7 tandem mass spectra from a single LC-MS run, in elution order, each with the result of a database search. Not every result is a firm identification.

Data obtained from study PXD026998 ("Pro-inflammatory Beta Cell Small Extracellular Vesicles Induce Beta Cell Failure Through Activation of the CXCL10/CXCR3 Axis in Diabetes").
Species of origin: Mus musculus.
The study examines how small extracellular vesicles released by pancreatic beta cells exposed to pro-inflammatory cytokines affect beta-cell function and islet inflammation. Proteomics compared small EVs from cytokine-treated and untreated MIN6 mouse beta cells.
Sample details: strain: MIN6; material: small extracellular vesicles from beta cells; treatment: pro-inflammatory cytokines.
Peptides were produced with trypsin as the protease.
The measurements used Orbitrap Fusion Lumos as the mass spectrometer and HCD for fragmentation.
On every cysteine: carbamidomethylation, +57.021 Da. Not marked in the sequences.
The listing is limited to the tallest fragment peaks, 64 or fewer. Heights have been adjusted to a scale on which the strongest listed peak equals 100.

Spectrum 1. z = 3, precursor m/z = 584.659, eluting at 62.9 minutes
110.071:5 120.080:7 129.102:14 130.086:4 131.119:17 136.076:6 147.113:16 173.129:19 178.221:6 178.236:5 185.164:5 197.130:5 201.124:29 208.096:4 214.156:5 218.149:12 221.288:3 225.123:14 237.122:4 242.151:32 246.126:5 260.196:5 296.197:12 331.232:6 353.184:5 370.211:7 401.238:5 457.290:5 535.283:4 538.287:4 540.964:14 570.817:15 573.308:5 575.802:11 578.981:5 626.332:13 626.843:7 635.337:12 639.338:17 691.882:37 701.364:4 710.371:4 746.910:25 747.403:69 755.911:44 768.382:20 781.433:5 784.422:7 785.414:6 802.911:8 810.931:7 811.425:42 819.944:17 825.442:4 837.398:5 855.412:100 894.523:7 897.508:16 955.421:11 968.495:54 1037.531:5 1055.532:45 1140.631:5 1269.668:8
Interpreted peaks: 147.113 is y1 +K | 218.149 is y2 +A | 331.232 is y3 +L | 784.422 is y7 | 897.508 is y8 +L | 1140.631 is y10 +DK | 570.817 is y10²⁺ | 1269.668 is y11 +E | 635.337 is y11²⁺ | 691.882 is y12²⁺ +L | 755.911 is y13²⁺ +Q | 819.944 is y14²⁺ +Q | 242.151 is b2 +LQ | 370.211 is b3 +Q | 129.102 is y1-H2O | 130.086 is y1-NH3 | 201.124 is y2-NH3 | 626.332 is y11-H2O²⁺ | 746.910 is y13-H2O²⁺ | 747.403 is y13-NH3²⁺ | 810.931 is y14-H2O²⁺ | 811.425 is y14-NH3²⁺ | 225.123 is b2-NH3 | 353.184 is b3-NH3 | 214.156 is a2 | 578.981 is precursor-NH3³⁺
Best hit: LQQLEDKLN[-17.0265]NELLAK (doubtful, 35%) / LQQLEDKLNN[-17.0265]ELLAK (doubtful, 35%)
Too few site-determining ions to place the modification firmly.
Observed mass: 1750.955 Da

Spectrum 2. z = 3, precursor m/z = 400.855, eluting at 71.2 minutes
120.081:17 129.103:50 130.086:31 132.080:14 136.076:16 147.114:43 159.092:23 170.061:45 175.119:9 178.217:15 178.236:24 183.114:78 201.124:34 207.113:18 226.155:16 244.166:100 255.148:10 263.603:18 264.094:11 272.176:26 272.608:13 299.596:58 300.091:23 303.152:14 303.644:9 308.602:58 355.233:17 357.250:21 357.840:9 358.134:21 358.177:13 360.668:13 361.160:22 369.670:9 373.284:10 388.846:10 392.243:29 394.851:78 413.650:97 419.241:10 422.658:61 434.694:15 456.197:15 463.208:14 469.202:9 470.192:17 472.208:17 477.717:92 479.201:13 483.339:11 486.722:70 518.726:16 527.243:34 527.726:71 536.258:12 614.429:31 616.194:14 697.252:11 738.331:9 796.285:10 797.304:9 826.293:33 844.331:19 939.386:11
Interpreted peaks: 147.114 is y1 +K | 244.166 is y2 +P | 357.250 is y3 +L | 738.331 is y6 +D[+37.9469]VE | 369.670 is y6²⁺ | 486.722 is y8²⁺ +SF | 536.258 is y9²⁺ +V | 357.840 is y9³⁺ | 616.194 is b5 | 129.103 is y1-H2O | 130.086 is y1-NH3 | 226.155 is y2-H2O | 360.668 is y6-H2O²⁺ | 361.160 is y6-NH3²⁺ | 434.694 is y7-NH3²⁺ | 477.717 is y8-H2O²⁺ | 697.252 is b6-H2O | 826.293 is b7-H2O | 939.386 is b8-H2O | 201.124 is a2 | 394.851 is precursor-H2O³⁺ | 120.081 is imm F
Best hit: EVSFDVELPK and a calcium ion in place of two protons (+37.947 Da), position not fixed by the fragments (fairly confident, 90%)
Protein's organism: Mus musculus
Observed mass: 1199.543 Da

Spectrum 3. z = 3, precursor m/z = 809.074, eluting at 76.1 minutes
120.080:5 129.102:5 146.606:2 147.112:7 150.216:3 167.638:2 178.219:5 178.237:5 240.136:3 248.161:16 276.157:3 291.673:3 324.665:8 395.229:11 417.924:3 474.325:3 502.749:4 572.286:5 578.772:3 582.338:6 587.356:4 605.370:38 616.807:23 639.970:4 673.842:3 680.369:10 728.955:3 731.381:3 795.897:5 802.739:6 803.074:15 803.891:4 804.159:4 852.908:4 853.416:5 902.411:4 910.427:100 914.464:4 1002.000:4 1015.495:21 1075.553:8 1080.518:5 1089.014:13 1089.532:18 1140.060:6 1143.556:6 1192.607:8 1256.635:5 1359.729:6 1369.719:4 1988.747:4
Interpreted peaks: 147.112 is y1 +K | 248.161 is y2 +T | 395.229 is y3 +F | 605.370 is y5 +PL | 1192.607 is y10 | 324.665 is b5²⁺ | 502.749 is b8²⁺ +INE | 616.807 is b10²⁺ +ID | 795.897 is b13²⁺ +INM | 852.908 is b14²⁺ +N | 910.427 is b15²⁺ +D | 1015.495 is b17²⁺ +PL | 1089.014 is b18²⁺ +F | 129.102 is y1-H2O | 587.356 is y5-H2O | 1080.518 is b18-NH3²⁺ | 802.739 is precursor-H2O³⁺ | 803.074 is precursor-NH3³⁺ | 120.080 is imm F | 853.416 is b14²⁺+i
Best hit: RGYRDINEIDINMNDPLFTK at M+1 (fairly confident, 90%)
Molecular formula: C105H166N30O34S
Theoretical neutral mass: 2423.1903 Da
Cleavages seen: 9 of 19
Protein's organism: Mus musculus
Observed mass: 2424.200 Da (M+1 peak)

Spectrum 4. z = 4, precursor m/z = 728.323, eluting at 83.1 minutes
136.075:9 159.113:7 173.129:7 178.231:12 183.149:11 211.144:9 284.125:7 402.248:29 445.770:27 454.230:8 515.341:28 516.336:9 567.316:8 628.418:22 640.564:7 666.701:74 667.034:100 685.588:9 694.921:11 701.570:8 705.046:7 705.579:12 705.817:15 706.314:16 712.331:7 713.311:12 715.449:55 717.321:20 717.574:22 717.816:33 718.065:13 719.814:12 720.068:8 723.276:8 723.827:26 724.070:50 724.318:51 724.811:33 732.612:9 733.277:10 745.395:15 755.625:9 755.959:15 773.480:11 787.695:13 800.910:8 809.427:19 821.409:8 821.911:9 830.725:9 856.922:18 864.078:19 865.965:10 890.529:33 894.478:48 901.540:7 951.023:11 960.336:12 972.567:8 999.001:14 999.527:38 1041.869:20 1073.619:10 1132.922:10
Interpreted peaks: 402.248 is y3 +LNR | 628.418 is y5 +LI | 715.449 is y6 +S | 712.331 is y17³⁺ | 787.695 is y19³⁺ +PE | 864.078 is y21³⁺ +TK | 960.336 is b15²⁺ | 640.564 is b15³⁺ | 1041.869 is b16²⁺ +Y | 694.921 is b16³⁺ | 732.612 is b17³⁺ +L | 1132.922 is b18-H2O²⁺ | 723.827 is precursor-H2O⁴⁺ | 724.070 is precursor-NH3⁴⁺ | 136.075 is imm Y | 724.318 is precursor-NH3⁴⁺+i
Best hit: CCTKPESERMPCTEDYLSLILNR, carrying a calcium ion in place of two protons (+37.947 Da) at an undetermined site (tentative, 40%)
Observed mass: 2909.263 Da

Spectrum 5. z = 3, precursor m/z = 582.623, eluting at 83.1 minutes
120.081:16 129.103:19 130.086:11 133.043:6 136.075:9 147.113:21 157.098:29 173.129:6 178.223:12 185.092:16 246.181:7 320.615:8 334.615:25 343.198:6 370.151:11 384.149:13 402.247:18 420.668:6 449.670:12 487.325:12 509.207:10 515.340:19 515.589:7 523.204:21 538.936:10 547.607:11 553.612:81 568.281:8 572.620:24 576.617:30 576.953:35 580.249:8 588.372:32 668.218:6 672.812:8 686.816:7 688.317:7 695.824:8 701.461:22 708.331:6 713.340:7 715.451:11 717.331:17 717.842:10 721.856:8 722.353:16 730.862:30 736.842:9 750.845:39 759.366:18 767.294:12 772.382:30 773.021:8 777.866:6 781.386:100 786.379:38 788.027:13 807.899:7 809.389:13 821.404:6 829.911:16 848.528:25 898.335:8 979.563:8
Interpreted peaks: 147.113 is y1 +K | 246.181 is y2 +V | 487.325 is y4 +IQ | 588.372 is y5 +T | 701.461 is y6 +L | 848.528 is y7 +F | 979.563 is y8 +M | 730.862 is y12²⁺ | 781.386 is y13²⁺ +T | 829.911 is y14²⁺ +P | 553.612 is y14³⁺ | 185.092 is b2 +SP | 668.218 is b6 | 767.294 is b7 +V | 898.335 is b8 +M | 129.103 is y1-H2O | 130.086 is y1-NH3 | 721.856 is y12-H2O²⁺ | 722.353 is y12-NH3²⁺ | 772.382 is y13-H2O²⁺ | 821.404 is y14-NH3²⁺ | 157.098 is a2 | 576.617 is precursor-H2O³⁺ | 576.953 is precursor-NH3³⁺ | 343.198 is int(TIQ) | 120.081 is imm F
Best hit: SPTSQEVMFLTIQVK with a calcium ion in place of two protons (+37.947 Da); the site is not settled (fairly confident, 90%)
Protein's organism: Bos taurus
Observed mass: 1744.847 Da

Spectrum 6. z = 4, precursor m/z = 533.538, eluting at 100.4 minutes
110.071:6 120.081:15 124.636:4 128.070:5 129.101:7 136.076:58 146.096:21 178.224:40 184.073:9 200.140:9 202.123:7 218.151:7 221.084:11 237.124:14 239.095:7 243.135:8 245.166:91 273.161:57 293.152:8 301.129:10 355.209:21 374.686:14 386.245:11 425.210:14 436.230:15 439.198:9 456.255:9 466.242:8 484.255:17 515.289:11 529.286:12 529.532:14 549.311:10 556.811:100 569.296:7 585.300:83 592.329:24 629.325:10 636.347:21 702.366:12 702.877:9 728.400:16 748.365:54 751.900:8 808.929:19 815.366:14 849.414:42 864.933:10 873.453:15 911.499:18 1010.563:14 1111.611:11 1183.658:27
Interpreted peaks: 218.151 is y2 +AK | 355.209 is y3 +H | 484.255 is y4 +E | 585.300 is y5 +T | 293.152 is y5²⁺ | 748.365 is y6 +Y | 374.686 is y6²⁺ | 849.414 is y7 +T | 425.210 is y7²⁺ | 702.366 is y12²⁺ | 751.900 is y13²⁺ +V | 808.929 is y14²⁺ +N | 873.453 is y15²⁺ +E | 273.161 is b2 +[+26.0157]-VF | 386.245 is b3 +L | 515.289 is b4 +E | 629.325 is b5 +N | 728.400 is b6 +V | 556.811 is b9²⁺ +IRD | 1183.658 is b10 +A | 592.329 is b10²⁺ | 129.101 is y1-H2O | 200.140 is y2-H2O | 466.242 is y4-H2O | 864.933 is y15-NH3²⁺ | 245.166 is a2 | 529.286 is precursor-NH3⁴⁺ | 243.135 is int(LE) | 439.198 is int(TEHA) | 456.255 is int(IRDA) | 110.071 is imm H | 120.081 is imm F | 136.076 is imm Y | 529.532 is precursor-NH3⁴⁺+i
Best hit: [+26.0157]-VFLENVIRDAVTYTEHAK (tentative, 45%) / [+26.0157]-VFLENVLRDAVTYTEHAK (tentative, 45%)
I/L variants: identical fragment masses.
Observed mass: 2130.123 Da

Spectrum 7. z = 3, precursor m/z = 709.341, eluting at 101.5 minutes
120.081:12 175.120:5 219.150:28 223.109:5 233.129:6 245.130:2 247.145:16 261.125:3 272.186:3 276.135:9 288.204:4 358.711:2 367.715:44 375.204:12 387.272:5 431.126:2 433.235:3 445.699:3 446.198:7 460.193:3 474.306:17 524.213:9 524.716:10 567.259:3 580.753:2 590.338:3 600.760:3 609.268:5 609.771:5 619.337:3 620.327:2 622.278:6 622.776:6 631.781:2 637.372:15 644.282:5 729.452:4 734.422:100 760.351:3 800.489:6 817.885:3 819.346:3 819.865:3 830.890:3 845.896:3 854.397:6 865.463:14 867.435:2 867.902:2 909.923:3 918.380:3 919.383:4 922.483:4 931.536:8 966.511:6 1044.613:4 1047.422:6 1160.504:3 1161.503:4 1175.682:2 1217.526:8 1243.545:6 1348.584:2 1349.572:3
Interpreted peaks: 175.120 is y1 +R | 288.204 is y2 +I | 387.272 is y3 +V | 474.306 is y4 +S | 637.372 is y5 +Y | 734.422 is y6 +P | 367.715 is y6²⁺ | 433.235 is y7²⁺ +M | 966.511 is y8 +T | 247.145 is b2 +VF | 375.204 is b3 +Q | 865.463 is b7 | 1047.422 is b8 +E[+52.9115] | 1160.504 is b9 +L | 358.711 is y6-H2O²⁺ | 622.278 is y10-H2O²⁺ | 867.902 is y14-NH3²⁺ | 1243.545 is b10-H2O | 219.150 is a2 | 233.129 is int(PY-CO) | 245.130 is int(PF) | 261.125 is int(PY) | 276.135 is int(FQ) | 120.081 is imm F | 622.776 is y10-H2O²⁺+i | 1161.503 is b9+i
Best hit: VFQPFFVELTMPYSVIR with an iron(III) ion in place of three protons (+52.911 Da) (unlocalised) (fairly confident, 90%)
Protein's organism: Bos taurus
Observed mass: 2125.001 Da